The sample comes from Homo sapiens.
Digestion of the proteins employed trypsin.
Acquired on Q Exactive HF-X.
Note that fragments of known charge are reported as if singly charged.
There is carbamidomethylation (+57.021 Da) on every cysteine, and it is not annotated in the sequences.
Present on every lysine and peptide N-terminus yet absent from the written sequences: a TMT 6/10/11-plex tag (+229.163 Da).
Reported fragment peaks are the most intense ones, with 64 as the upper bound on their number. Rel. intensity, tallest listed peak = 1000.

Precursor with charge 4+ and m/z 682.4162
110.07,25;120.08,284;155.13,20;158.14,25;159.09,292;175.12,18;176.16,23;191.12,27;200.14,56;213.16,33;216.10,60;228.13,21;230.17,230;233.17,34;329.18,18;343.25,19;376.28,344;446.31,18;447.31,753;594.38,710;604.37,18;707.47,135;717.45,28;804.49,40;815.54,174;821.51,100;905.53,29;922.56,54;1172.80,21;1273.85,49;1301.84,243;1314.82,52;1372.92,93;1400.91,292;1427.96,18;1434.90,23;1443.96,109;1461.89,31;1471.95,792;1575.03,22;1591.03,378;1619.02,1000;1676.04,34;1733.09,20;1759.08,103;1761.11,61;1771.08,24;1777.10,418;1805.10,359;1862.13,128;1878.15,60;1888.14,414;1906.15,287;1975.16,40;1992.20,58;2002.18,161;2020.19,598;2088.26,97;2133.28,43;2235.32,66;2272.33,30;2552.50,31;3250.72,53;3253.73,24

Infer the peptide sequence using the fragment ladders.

The precursor is at m/z 682.4162, its charge is 4+, and its neutral mass is 2725.636 Da.

y fragments, read from the C-terminus, starting with one water and one proton (19.018):
y1 376.28: +357.26 = K(+229.16)
y2 447.31: +71.03 = A
y3 594.38: +147.07 = F
y4 707.47: +113.09 = L/I
y5 821.51: +114.04 = N
y6 922.56: +101.05 = T
Intact peptide (MH+) less the final y ion: 1804.08 = a gap (residues unknown)

Series: b; read from: N-terminus; start: a proton (1.007):
b1 343.25: +342.24 = L/I with the terminal +229.16
b3 815.54: +472.29 = perhaps D + K(+229.16) (order unknown)
b4 1172.80: +357.26 = K(+229.16)
b5 1301.84: +129.04 = E
b6 1400.91: +99.07 = V
b7 1471.95: +71.04 = A
b8 1619.02: +147.07 = F
b9 1805.10: +186.08 = W
b10 1906.15: +101.05 = T
b11 2020.19: +114.04 = N
b12 2133.28: +113.09 = L/I
The last b ion falls 575.35 short of MH+ minus water, which corresponds to a gap (residues unknown)

Sequence with mass gaps: L<472.29>KEVAFWTNLFAK. Mass does not tell L from I, so L stands for either.

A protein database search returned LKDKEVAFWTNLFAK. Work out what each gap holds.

Gap 472.29 -> K(tmt)D (472.285)
Its calculated mass is 2725.634 Da, and the precursor gives 2725.636.

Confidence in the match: confident
Identified fragments:
* 376.28 = y1
* 447.31 = y2
* 594.38 = y3
* 707.47 = y4
* 821.51 = y5
* 922.56 = y6
* 343.25 = b1
* 815.54 = b3
* 1172.80 = b4
* 1301.84 = b5
* 1400.91 = b6
* 1471.95 = b7
* 1619.02 = b8
* 1805.10 = b9
* 1906.15 = b10
* 2020.19 = b11
* 2133.28 = b12
* 804.49 = y5-17
* 905.53 = y6-17
* 1888.14 = b10-18
* 2002.18 = b11-18
* 1273.85 = a5
* 1372.92 = a6
* 1443.96 = a7
* 1591.03 = a8
* 1777.10 = a9
* 1878.15 = a10
* 1992.20 = a11
* 200.14 = int. NL-28
* 216.10 = int. TN
* 228.13 = int. NL
* 329.18 = int. TNL
* 120.08 = imm F
* 159.09 = imm W
* 230.17 = cleaved tag